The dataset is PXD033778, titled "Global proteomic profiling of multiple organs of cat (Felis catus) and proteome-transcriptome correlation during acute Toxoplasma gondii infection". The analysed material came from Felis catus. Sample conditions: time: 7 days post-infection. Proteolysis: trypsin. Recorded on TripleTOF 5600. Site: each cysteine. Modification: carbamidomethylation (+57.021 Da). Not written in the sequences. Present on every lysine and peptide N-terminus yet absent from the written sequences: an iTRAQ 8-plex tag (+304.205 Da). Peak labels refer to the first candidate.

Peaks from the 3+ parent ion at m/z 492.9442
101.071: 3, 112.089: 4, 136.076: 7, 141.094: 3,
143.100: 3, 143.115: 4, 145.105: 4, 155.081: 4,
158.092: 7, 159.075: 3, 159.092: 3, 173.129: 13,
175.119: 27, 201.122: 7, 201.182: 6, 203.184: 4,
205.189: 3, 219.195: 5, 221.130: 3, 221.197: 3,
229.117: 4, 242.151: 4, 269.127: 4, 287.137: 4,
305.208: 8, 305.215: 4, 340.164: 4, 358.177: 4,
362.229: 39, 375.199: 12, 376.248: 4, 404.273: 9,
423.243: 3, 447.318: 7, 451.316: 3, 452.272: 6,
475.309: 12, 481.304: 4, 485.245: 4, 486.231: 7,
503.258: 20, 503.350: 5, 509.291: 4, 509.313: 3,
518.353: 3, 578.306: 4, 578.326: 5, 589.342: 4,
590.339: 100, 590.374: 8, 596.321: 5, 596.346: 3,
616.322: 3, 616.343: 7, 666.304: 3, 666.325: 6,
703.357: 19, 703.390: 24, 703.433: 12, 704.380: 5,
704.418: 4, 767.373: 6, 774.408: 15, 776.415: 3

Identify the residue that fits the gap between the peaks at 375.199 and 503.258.
The gap comes to 128.059. The residue that fits is glutamine (Q), residue mass 128.059.

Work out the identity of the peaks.
- 175.119: y1+ +R
- 375.199: y3+ +AE
- 503.258: y4+ +Q
- 616.343: y5+ +L
- 774.408: y7+ +AS
- 362.229: b1+ +G
- 475.309: b2+ +L
- 590.339: b3+ +D
- 703.433: b4+ +L
- 158.092: y1-NH3+
- 287.137: y2-NH3+
- 358.177: y3-NH3+
- 485.245: y4-H2O+
- 486.231: y4-NH3+
- 447.318: a2+
- 159.075: internal-AS
- 173.129: internal-SL-CO
- 201.122: internal-SL
- 229.117: internal-LD
- 242.151: internal-LQ
- 101.071: Q immonium
- 305.215: intact tag

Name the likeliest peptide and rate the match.
GLDLASLQAER 99%

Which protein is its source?
SH3 domain-containing protein (EPS8L1, A0ABI8ARU6), residues 316 to 326.

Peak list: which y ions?
y1, y3, y4, y5 and y7.

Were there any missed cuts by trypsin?
None.

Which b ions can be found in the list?
b1, b2, b3 and b4.